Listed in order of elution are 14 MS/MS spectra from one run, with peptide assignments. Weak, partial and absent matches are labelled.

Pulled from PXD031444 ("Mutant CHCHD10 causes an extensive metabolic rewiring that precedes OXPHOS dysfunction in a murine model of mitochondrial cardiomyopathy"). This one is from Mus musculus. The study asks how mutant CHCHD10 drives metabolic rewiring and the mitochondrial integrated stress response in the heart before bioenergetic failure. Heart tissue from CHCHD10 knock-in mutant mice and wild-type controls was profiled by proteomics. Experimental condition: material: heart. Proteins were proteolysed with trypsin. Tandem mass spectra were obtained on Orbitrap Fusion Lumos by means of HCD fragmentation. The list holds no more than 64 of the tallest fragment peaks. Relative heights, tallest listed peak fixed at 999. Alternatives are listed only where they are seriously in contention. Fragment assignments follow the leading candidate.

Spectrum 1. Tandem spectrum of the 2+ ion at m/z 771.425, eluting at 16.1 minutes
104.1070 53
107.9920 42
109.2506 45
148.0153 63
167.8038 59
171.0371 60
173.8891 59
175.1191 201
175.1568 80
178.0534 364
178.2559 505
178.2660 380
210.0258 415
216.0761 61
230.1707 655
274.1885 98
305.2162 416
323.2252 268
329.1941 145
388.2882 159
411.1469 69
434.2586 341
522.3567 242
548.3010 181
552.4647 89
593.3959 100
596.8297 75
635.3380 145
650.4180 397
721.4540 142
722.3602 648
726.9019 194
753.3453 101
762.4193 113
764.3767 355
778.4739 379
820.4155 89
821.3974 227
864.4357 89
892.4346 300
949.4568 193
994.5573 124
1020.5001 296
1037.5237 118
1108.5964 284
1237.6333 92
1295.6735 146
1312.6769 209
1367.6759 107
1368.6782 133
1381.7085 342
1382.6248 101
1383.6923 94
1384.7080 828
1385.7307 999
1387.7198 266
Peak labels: 305.2162 [whole tag], 434.2586 [b1+], 522.3567 [y2+], 548.3010 [b2+], 593.3959 [y3+], 635.3380 [b3+], 650.4180 [y4+], 721.4540 [y5+], 726.9019 [b9++], 762.4193 [p-H2O++], 764.3767 [b4+], 778.4739 [y6+], 821.3974 [b5+], 864.4357 [a6+], 892.4346 [b6+], 949.4568 [b7+], 994.5573 [y8+], 1020.5001 [b8+], 1108.5964 [y9+]
ID: (+304.21)-ENSEGAGAK(+304.21)A
How sure: 99%
Other contenders: nothing close
PTMs: a TMTpro tag on the N-terminus and a TMTpro tag on K9 | Matched intensity: 35% | Bonds covered: 9 of 9 | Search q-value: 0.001 | Measured neutral mass: 1540.835 Da

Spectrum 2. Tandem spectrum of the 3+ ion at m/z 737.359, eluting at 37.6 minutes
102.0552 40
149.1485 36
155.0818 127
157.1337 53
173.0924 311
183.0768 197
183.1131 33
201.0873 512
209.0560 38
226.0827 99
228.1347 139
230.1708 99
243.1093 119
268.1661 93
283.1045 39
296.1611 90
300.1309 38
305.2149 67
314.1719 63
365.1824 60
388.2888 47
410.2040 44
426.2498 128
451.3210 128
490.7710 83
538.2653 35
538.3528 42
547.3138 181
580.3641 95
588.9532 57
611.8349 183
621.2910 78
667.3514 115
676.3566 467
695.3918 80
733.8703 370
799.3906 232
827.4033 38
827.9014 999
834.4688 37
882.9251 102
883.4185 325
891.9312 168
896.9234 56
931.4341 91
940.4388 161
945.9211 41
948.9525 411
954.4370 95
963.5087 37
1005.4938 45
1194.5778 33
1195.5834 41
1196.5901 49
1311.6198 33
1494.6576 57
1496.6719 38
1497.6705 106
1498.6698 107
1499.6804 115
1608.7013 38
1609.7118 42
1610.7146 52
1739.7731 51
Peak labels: 102.0552 [a1+], 173.0924 [a2+], 183.0768 [b2-H2O+], 201.0873 [b2+], 228.1347 [int. IN], 243.1093 [int. NQ], 296.1611 [b3-H2O+], 300.1309 [int. NQG], 305.2149 [whole tag], 314.1719 [b3+], 410.2040 [b4-H2O+], 426.2498 [y4++], 451.3210 [y1+], 490.7710 [y5++], 538.2653 [b5-H2O+], 547.3138 [y6++], 580.3641 [y2+], 611.8349 [y7++], 667.3514 [y8-H2O++], 676.3566 [y8++], 695.3918 [y3+], 733.8703 [y9++], 799.3906 [y10++], 827.9014 [y11++], 834.4688 [y4-NH3+], 882.9251 [y12-H2O++], 883.4185 [y12-NH3++], 891.9312 [y12++], 940.4388 [y13-NH3++], 948.9525 [y13++], 963.5087 [y5-NH3+], 1005.4938 [y14++], 1497.6705 [b13-H2O+], 1498.6698 [b13-H2O+ 13C], 1499.6804 [b13-H2O+ 13C2]
ID: EAINQGMDEELERDEK(+304.21)
How sure: 99%
Other contenders: nothing close
PTMs: a TMTpro tag on K16 | Matched intensity: 79% | Bonds covered: 14 of 15 | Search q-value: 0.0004 | Measured neutral mass: 2209.055 Da

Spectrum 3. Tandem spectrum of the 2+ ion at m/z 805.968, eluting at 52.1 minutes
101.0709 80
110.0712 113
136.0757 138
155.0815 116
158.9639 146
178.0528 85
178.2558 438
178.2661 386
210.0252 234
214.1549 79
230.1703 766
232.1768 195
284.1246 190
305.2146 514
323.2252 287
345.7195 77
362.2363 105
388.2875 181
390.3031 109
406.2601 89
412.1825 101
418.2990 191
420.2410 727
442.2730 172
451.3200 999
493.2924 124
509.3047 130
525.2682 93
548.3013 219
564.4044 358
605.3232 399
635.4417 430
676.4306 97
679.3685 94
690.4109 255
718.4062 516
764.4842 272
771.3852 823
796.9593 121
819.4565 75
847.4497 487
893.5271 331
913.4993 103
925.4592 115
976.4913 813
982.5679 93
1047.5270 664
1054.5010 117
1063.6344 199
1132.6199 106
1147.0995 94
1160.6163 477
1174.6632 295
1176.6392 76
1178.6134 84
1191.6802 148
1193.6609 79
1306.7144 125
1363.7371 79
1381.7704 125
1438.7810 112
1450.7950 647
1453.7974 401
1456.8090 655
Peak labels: 101.0709 [immonium Q], 305.2146 [whole tag], 420.2410 [b1+], 451.3200 [y1+], 548.3013 [b2+], 564.4044 [y2+], 605.3232 [b3+], 635.4417 [y3+], 690.4109 [a4+], 718.4062 [b4+], 764.4842 [y4+], 796.9593 [p-H2O++], 819.4565 [a5+], 847.4497 [b5+], 893.5271 [y5+], 976.4913 [b6+], 1047.5270 [b7+], 1063.6344 [y7+], 1132.6199 [a8+], 1160.6163 [b8+], 1174.6632 [y8-NH3+]
ID: (+304.21)-N(+0.98)QGIEEALK(+304.21)
How sure: 99%
Other contenders: nothing close
PTMs: a TMTpro tag on the N-terminus, deamidation on N1 and a TMTpro tag on K9 | Matched intensity: 49% | Bonds covered: 8 of 8 | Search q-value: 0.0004 | Measured neutral mass: 1609.921 Da

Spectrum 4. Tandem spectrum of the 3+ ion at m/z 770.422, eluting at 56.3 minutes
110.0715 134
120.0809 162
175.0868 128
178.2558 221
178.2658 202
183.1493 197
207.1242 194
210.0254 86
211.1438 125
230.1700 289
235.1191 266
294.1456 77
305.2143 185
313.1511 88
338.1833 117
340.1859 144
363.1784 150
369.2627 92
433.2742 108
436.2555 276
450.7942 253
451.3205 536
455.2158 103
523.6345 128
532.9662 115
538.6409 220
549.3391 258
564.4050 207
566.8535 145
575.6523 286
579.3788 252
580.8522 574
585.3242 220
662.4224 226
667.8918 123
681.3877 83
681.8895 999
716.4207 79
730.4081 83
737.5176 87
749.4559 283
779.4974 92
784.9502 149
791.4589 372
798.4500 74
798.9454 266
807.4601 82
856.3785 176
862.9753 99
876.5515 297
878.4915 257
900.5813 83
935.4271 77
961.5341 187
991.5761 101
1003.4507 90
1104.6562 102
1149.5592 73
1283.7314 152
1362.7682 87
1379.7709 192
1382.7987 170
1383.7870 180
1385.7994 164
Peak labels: 110.0715 [immonium H], 305.2143 [whole tag], 340.1859 [int. PIE], 363.1784 [int. PHQ], 369.2627 [b1++], 450.7942 [b2++], 580.8522 [b4++], 585.3242 [y5+], 681.8895 [b5++], 737.5176 [b1+], 798.9454 [b7++], 862.9753 [b8++], 900.5813 [b2+], 1362.7682 [b5+]
ID: (+304.21)-K(+304.21)YPYW(+15.99)PHQPIENL
How sure: 90%
Other contenders: nothing close
PTMs: a TMTpro tag on the N-terminus, a TMTpro tag on K1 and oxidation on W5 | Matched intensity: 28% | Bonds covered: 6 of 12 | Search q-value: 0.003 | Measured neutral mass: 2308.244 Da

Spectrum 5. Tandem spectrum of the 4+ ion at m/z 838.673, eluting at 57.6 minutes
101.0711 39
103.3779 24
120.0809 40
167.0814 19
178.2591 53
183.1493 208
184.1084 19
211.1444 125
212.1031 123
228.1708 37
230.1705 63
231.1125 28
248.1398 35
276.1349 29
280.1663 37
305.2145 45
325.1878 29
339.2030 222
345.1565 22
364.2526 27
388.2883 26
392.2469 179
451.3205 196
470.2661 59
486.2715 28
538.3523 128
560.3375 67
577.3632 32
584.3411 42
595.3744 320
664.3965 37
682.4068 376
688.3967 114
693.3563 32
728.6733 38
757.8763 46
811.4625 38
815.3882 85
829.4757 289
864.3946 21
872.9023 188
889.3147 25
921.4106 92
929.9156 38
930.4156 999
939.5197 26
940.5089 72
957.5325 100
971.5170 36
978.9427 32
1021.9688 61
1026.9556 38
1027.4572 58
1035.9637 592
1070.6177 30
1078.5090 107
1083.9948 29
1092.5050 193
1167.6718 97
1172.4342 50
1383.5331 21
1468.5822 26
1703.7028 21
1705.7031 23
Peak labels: 101.0711 [immonium Q], 120.0809 [immonium F], 183.1493 [int. LP-CO], 184.1084 [int. PN-CO], 211.1444 [int. LP], 212.1031 [int. PN], 248.1398 [int. QF-CO], 276.1349 [int. QF], 305.2145 [whole tag], 325.1878 [int. PNL], 339.2030 [int. PIQ], 364.2526 [a1+], 392.2469 [b1+], 451.3205 [y1+], 470.2661 [y6-H2O++], 486.2715 [int. PIQF], 538.3523 [y2+], 560.3375 [b3+], 577.3632 [y3-H2O+], 584.3411 [y8++], 595.3744 [y3+], 664.3965 [y4-H2O+], 682.4068 [y4+], 688.3967 [b4+], 693.3563 [b10++], 757.8763 [b11++], 811.4625 [y5-H2O+], 815.3882 [b12++], 829.4757 [y5+], 864.3946 [b13-NH3++], 872.9023 [b13++], 921.4106 [b14-H2O++], 930.4156 [b14++], 939.5197 [y6-H2O+], 940.5089 [y6-NH3+], 957.5325 [y6+], 971.5170 [b7+], 978.9427 [b15++], 1026.9556 [b16-H2O++], 1027.4572 [b16-NH3++], 1035.9637 [b16++], 1070.6177 [y7+], 1083.9948 [b17-NH3++], 1092.5050 [b17++], 1167.6718 [y8+]
ID: (+304.21)-SPAQPADREEEDDDPNLPIQFSGSK(+304.21) at M+1
How sure: 99%
Other contenders: nothing close
PTMs: a TMTpro tag on the N-terminus and a TMTpro tag on K25 | Matched intensity: 89% | Bonds covered: 19 of 24 | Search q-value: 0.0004 | Measured neutral mass: 3350.663 Da (M+1 peak)

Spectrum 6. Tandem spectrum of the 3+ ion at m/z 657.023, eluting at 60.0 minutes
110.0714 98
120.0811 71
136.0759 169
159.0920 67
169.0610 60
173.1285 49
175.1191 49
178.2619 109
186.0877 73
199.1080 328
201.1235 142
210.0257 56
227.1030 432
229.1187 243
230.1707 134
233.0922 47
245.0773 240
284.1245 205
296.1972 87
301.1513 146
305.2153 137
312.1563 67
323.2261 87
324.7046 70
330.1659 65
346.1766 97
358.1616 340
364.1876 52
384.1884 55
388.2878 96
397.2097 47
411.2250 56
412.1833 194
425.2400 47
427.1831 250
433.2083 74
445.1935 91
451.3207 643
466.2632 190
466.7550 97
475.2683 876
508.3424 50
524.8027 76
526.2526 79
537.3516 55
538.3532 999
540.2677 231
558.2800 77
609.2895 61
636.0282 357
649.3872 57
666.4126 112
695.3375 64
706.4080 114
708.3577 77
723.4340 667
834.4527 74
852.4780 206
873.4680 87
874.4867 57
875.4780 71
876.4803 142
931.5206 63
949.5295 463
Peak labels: 136.0759 [immonium Y], 186.0877 [int. GQ], 199.1080 [int. PE-CO], 201.1235 [a2+], 227.1030 [int. PE], 229.1187 [b2+], 245.0773 [int. DE], 284.1245 [int. PEG], 305.2153 [whole tag], 324.7046 [y3-H2O++], 330.1659 [a3+], 346.1766 [int. SLY-H2O], 358.1616 [b3+], 364.1876 [int. SLY], 412.1833 [int. PEGQ], 445.1935 [int. DELS], 451.3207 [y1+], 466.2632 [y6-H2O++], 466.7550 [y6-NH3++], 475.2683 [y6++], 524.8027 [y7++], 538.3532 [y2+], 540.2677 [b5-H2O+], 558.2800 [b5+], 649.3872 [y3-NH3+], 666.4126 [y3+], 706.4080 [y4-NH3+], 723.4340 [y4+], 852.4780 [y5+], 931.5206 [y6-H2O+], 949.5295 [y6+]
ID: IDELSLYSVPEGQSK(+304.21)
How sure: 95%
Other contenders: nothing close
PTMs: a TMTpro tag on K15 | Matched intensity: 73% | Bonds covered: 10 of 14 | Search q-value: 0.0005 | Measured neutral mass: 1968.047 Da

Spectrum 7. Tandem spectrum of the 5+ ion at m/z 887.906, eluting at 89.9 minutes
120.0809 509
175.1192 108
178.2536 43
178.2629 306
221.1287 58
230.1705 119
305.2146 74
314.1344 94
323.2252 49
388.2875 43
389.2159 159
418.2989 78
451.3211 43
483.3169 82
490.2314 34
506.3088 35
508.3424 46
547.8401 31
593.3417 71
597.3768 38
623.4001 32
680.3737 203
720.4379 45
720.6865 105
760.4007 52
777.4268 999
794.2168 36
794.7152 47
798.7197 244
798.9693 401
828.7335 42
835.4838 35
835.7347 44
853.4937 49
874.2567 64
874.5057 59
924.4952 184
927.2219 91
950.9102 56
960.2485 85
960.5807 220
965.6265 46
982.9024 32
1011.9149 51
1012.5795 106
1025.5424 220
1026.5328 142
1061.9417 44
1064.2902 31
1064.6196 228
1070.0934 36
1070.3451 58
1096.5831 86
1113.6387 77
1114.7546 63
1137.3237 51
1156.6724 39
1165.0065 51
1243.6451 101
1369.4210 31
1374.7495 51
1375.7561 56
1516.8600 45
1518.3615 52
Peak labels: 120.0809 [immonium F], 175.1192 [y1+], 305.2146 [whole tag], 314.1344 [int. PTD], 389.2159 [y7++], 418.2989 [b1+], 483.3169 [b3++], 490.2314 [int. PSSAF], 506.3088 [y4+], 547.8401 [b4++], 593.3417 [y5+], 597.3768 [b5++], 623.4001 [b8+++], 680.3737 [y6+], 760.4007 [y7-NH3+], 777.4268 [y7+], 924.4952 [y8+], 927.2219 [b17+++], 960.2485 [b18+++], 960.5807 [b18+++ 13C], 965.6265 [b3+], 1025.5424 [y9+], 1064.6196 [b21+++], 1096.5831 [y10+], 1113.6387 [b22+++], 1137.3237 [b23+++], 1243.6451 [y11+]
ID: (+304.21)-LK(+304.21)DEVLK(+304.21)ETVTQRPGATVPTDFATFPSSAFLR at M+1
How sure: 98%
Other contenders: nothing close
PTMs: a TMTpro tag on the N-terminus, a TMTpro tag on K2 and a TMTpro tag on K7 | Matched intensity: 59% | Bonds covered: 16 of 31 | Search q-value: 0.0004 | Measured neutral mass: 4434.494 Da (M+1 peak)

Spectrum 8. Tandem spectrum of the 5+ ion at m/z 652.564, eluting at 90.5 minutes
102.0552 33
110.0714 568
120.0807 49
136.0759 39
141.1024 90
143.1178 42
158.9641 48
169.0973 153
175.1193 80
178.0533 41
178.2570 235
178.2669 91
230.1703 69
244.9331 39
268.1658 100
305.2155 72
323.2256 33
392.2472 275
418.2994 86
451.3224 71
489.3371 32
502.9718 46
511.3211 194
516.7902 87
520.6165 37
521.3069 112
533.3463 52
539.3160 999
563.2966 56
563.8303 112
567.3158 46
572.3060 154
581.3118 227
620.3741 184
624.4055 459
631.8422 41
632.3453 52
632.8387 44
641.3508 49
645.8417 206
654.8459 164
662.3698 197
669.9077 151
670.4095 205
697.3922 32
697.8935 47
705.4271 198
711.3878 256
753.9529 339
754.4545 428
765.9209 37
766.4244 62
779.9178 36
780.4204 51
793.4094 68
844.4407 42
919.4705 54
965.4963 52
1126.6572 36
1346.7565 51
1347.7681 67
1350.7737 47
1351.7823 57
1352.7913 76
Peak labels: 102.0552 [immonium E], 110.0714 [immonium H], 120.0807 [immonium F], 136.0759 [immonium Y], 175.1193 [y1+], 268.1658 [int. PAV], 305.2155 [whole tag], 418.2994 [b1+], 502.9718 [y10+++], 563.8303 [y6++], 620.3741 [y7++], 662.3698 [b3+], 669.9077 [y8++], 670.4095 [y8++ 13C], 705.4271 [y9++], 753.9529 [y10++], 754.4545 [y10++ 13C], 793.4094 [b4+], 1126.6572 [y6+]
ID: (+304.21)-IEDMAM(+15.99)LTFLHEPAVLYNLK(+304.21)ER at M+1
How sure: 70%
Other contenders: (+304.21)-IEDMAMLTFLH(+15.99)EPAVLYNLK(+304.21)ER at M+1 - 5%
The doubt is over which residue is modified.
Measured neutral mass: 3257.784 Da (M+1 peak)

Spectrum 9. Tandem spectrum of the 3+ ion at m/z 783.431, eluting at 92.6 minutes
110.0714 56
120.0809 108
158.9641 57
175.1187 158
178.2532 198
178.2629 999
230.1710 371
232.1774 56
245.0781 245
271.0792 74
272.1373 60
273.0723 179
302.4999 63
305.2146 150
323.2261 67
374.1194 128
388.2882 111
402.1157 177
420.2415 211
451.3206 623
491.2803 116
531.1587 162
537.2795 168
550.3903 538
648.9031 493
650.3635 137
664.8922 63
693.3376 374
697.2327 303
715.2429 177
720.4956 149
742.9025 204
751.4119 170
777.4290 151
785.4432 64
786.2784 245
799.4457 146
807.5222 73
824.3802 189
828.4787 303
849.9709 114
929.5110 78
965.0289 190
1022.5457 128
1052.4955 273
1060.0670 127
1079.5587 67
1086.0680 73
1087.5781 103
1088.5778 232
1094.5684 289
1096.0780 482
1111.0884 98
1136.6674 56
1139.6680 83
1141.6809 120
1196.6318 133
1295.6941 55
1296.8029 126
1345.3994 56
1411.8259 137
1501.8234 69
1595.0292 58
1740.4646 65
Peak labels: 120.0809 [immonium F], 175.1187 [y1+], 272.1373 [y2-NH3+], 305.2146 [whole tag], 420.2415 [b1+], 491.2803 [b2+], 537.2795 [y4+], 648.9031 [y8++], 650.3635 [y5+], 693.3376 [b4+], 742.9025 [b8++], 751.4119 [y6+], 777.4290 [p-H2O+++], 799.4457 [b9++], 824.3802 [b5+], 828.4787 [y11++], 849.9709 [b10++], 929.5110 [y13++], 965.0289 [y14++], 1052.4955 [b7+], 1087.5781 [b14++], 1296.8029 [y8+], 1411.8259 [y9+]
ID: (+304.21)-N(+0.98)ASDMIDK(+304.21)LTLTFNR
How sure: 99%
Other contenders: nothing close
PTMs: a TMTpro tag on the N-terminus, deamidation on N1 and a TMTpro tag on K8 | Matched intensity: 36% | Bonds covered: 11 of 14 | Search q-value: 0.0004 | Measured neutral mass: 2347.271 Da

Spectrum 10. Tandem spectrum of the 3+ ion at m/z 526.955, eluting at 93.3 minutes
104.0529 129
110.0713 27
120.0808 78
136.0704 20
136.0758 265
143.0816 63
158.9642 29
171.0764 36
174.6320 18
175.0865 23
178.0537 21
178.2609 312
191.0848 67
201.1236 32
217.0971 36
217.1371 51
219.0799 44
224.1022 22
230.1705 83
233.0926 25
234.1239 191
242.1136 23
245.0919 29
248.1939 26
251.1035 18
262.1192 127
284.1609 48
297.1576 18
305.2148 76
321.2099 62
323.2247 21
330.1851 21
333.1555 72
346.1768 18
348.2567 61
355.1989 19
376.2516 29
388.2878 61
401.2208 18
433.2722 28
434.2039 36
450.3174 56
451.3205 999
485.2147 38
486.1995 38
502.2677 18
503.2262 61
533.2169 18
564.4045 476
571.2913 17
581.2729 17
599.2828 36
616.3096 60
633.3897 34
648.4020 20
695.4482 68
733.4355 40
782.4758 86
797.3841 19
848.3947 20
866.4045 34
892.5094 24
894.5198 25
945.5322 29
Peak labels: 104.0529 [immonium M], 120.0808 [immonium F], 136.0758 [immonium Y], 191.0848 [int. SM-CO], 201.1236 [int. SL], 219.0799 [int. SM], 233.0926 [int. YS-H2O], 234.1239 [a2+], 245.0919 [b2-NH3+], 251.1035 [int. YS], 262.1192 [b2+], 305.2148 [whole tag], 333.1555 [b3+], 434.2039 [b4+], 451.3205 [y1+], 503.2262 [b5-H2O+], 564.4045 [y2+], 616.3096 [b6-H2O+], 695.4482 [y3+], 782.4758 [y4+], 797.3841 [b7+], 866.4045 [b8-H2O+], 945.5322 [y5+]
ID: NFATSLYSMIK(+304.21)
How sure: 99%
Other contenders: nothing close
PTMs: a TMTpro tag on K11 | Matched intensity: 65% | Bonds covered: 8 of 10 | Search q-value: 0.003 | Measured neutral mass: 1577.843 Da

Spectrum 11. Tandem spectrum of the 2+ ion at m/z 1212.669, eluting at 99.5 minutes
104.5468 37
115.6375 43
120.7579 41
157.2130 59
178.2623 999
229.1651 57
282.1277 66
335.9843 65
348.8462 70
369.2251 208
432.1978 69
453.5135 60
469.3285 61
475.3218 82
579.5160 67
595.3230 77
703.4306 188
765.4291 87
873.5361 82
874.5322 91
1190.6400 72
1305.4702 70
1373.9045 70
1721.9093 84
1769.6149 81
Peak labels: 369.2251 [y3+], 475.3218 [b2+], 595.3230 [y5+], 703.4306 [b4+], 765.4291 [y7+], 873.5361 [b6+], 874.5322 [b6+ 13C]
ID: (+304.21)-GLLDGLVNGSTPMVGIPEPPR at M+1
How sure: 55%
Other contenders: (+304.21)-GLLDGLVN(+0.98)GSTPMVGIPEPPR - 35%
The extra dalton could be deamidation or an isotope peak.
Measured neutral mass: 2423.323 Da (M+1 peak)

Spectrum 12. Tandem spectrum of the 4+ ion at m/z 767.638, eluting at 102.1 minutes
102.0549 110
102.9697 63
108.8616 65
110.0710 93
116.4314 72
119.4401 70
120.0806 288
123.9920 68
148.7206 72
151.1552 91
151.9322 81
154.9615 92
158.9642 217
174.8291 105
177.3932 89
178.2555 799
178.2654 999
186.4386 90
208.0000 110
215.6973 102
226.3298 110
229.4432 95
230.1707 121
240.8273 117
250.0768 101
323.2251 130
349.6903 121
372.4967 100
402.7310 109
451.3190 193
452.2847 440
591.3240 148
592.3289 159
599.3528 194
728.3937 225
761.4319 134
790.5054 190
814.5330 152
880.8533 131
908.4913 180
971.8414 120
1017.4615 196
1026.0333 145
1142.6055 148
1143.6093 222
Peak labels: 102.0549 [immonium E], 110.0710 [immonium H], 120.0806 [immonium F], 452.2847 [b1+], 591.3240 [y5+], 592.3289 [y5+ 13C], 599.3528 [b2+], 728.3937 [b3+], 761.4319 [y7+], 908.4913 [y8+], 1017.4615 [b5+], 1142.6055 [y10+], 1143.6093 [y10+ 13C]
ID: (+304.21)-FFEC(+57.02)EPPAASWAVQPHFGLPTAFR at M+1
How sure: 85%
Other contenders: nothing close
PTMs: a TMTpro tag on the N-terminus and carbamidomethylation on C4 | Matched intensity: 33% | Bonds covered: 8 of 23 | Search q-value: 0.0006 | Measured neutral mass: 3066.523 Da (M+1 peak)

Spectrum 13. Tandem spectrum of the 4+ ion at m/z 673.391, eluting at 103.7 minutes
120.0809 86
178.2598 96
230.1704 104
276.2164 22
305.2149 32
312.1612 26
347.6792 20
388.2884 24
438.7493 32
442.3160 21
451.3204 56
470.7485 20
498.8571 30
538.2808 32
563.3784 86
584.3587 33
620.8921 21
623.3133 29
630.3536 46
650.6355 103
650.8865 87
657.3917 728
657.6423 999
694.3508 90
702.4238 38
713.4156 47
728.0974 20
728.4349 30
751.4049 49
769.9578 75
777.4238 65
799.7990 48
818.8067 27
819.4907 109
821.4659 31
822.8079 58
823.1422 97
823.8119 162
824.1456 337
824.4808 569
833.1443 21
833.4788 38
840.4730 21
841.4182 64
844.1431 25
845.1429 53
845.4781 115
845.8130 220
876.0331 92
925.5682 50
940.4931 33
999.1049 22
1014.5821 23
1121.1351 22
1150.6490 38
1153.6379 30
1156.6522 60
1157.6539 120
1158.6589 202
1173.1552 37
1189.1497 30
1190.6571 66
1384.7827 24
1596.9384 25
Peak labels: 120.0809 [immonium F], 305.2149 [whole tag], 442.3160 [y2++], 451.3204 [y1+], 498.8571 [y3++], 563.3784 [y4++], 584.3587 [y9+++], 623.3133 [b4+], 630.3536 [b5-CH4SO+], 657.3917 [p-CH4SO++++], 657.6423 [p-CH4SO++++ 13C], 694.3508 [b5+], 713.4156 [y6++], 728.0974 [y14+++], 728.4349 [y14+++ 13C], 769.9578 [y7++], 777.4238 [b6-CH4SO+], 819.4907 [y8++], 841.4182 [b6+], 876.0331 [y9++], 925.5682 [y10++], 940.4931 [b7+], 999.1049 [y11++], 1156.6522 [y15-NH3++]
ID: (+304.21)-GM(+15.99)GGAFVLVLYDEIK(+304.21)K(+304.21) with a sodium ion in place of a proton (+21.982 Da); the site is not settled
How sure: 90%
Other contenders: nothing close
Measured neutral mass: 2689.535 Da

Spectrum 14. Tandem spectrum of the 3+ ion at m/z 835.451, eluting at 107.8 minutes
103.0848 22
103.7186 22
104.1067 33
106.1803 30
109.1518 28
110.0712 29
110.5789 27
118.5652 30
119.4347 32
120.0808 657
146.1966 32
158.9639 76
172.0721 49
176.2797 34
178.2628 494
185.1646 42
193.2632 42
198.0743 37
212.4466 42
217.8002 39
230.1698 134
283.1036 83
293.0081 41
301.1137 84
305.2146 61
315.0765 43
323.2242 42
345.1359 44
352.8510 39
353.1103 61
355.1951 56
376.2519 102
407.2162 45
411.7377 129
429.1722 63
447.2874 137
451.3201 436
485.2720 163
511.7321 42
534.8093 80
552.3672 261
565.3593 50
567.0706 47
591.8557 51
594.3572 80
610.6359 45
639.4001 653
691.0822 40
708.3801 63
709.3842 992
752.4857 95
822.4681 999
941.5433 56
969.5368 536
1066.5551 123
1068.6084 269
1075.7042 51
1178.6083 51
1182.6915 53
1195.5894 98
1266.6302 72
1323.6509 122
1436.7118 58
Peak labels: 120.0808 [immonium F], 305.2146 [whole tag], 315.0765 [int. D(-18.01)GC(+57.02)], 376.2519 [b1+], 447.2874 [b2+], 451.3201 [y1+], 485.2720 [y6++], 552.3672 [y2+], 594.3572 [b3+], 639.4001 [y3+], 709.3842 [b4+], 752.4857 [y4+], 822.4681 [b5+], 941.5433 [a6+], 969.5368 [b6+], 1066.5551 [y7+], 1068.6084 [b7+], 1195.5894 [y8+], 1266.6302 [y9+], 1323.6509 [y10+]
ID: (+304.21)-AAFDIFVLGAED(-18.01)GC(+57.02)ISTK(+304.21)
How sure: 50%
Other contenders: nothing close
Measured neutral mass: 2503.331 Da